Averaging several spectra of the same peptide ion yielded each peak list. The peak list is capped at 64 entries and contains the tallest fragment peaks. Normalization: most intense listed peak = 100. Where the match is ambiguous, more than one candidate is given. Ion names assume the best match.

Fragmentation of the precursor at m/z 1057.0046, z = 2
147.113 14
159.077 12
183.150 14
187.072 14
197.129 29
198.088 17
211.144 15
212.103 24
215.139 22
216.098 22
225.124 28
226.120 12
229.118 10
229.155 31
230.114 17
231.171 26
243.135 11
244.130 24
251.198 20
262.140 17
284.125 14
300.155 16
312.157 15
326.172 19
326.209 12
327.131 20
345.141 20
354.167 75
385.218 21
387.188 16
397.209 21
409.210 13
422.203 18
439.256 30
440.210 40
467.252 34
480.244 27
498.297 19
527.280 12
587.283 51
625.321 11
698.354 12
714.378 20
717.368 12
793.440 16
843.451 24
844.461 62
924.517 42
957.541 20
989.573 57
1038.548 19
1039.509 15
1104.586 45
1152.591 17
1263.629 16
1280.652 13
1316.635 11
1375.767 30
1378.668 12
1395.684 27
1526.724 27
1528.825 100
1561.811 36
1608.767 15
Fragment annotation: y1 (147.113), a2 (197.129), b2 (225.124), b3 (312.157), y3 (385.218), b4-H2O (422.203), b4 (440.210), y4 (498.297), b5 (587.283), y12++ (698.354), y6 (714.378), y8 (924.517), y9 (1038.548), y10 (1152.591), y11-NH3 (1263.629), y11 (1280.652), y12-NH3 (1378.668), y12 (1395.684), y13 (1526.724)
Possible identities:
- Q[Gln->pyro-Glu]LSQFMDQNNPLSEITHK - very strong
Explained intensity: 29%
Cleavages seen: 13 of 17
Protein match: DNA-directed RNA polymerase subunit beta (rpoB, P0A8V2)
Residues the ladder does not order: Q1-L2, P11-L12, S13-E14, T16-H17

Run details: The sample derives from Escherichia coli. The fragments were produced by HCD.